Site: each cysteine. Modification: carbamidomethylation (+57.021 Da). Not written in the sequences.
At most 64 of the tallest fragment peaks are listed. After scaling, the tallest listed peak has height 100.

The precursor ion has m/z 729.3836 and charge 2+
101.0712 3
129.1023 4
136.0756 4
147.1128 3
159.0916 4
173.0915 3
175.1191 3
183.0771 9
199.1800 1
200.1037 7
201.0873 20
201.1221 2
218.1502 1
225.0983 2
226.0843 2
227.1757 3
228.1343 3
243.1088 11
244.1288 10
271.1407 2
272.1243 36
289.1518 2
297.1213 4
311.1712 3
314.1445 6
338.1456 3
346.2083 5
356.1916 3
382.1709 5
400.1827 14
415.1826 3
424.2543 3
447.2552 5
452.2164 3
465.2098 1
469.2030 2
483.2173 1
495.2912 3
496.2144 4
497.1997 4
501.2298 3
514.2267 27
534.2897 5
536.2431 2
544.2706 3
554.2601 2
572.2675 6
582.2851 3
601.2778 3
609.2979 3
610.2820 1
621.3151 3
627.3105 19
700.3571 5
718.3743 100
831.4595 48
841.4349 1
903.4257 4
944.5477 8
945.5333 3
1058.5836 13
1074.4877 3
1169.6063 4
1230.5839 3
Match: (fo)-TAAQNIIPSSTGAAK
Probability: 0.85
Other candidates: T(fo)AAQNIIPSSTGAAK, 0.05
Modifications: formylation on the N-terminus; Monoisotopic mass: 1456.7522 Da; Error: +0.3 ppm; Intensity explained: 84%; Backbone bonds with an ion: 12 of 14; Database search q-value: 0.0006; Organism: Sordaria macrospora; Residues whose order the peaks leave open: T1-A2, G12-A13
Annotation (first sequence): 147.1128 y1 +K, 218.1502 y2 +A, 346.2083 y4 +GA, 447.2552 y5 +T, 534.2897 y6 +S, 621.3151 y7 +S, 718.3743 y8 +P, 831.4595 y9 +I, 944.5477 y10 +I, 1058.5836 y11 +N, 201.0873 b2 +(fo)-TA, 272.1243 b3 +A, 400.1827 b4 +Q, 514.2267 b5 +N, 627.3105 b6 +I, 129.1023 y1-H2O, 201.1221 y2-NH3, 700.3571 y8-H2O, 1169.6063 y12-NH3, 183.0771 b2-H2O, 382.1709 b4-H2O, 496.2144 b5-H2O, 497.1997 b5-NH3, 609.2979 b6-H2O, 610.2820 b6-NH3, 173.0915 a2, 244.1288 a3, 199.1800 int(II-CO), 200.1037 int(AQ), 227.1757 int(II), 228.1343 int(NI), 243.1088 int(QN), 271.1407 int(AAQ), 314.1445 int(AQN), 356.1916 int(QNI), 501.2298 int(PSSTGA), 101.0712 imm Q

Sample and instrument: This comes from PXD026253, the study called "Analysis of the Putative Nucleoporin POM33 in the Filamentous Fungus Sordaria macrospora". The sample is from Sordaria macrospora. The peptides come from proteins digested with trypsin. What were the spectra measured on? Q Exactive HF. Multiply charged fragments may be listed at their singly charged m/z, since the data were charge-deconvoluted.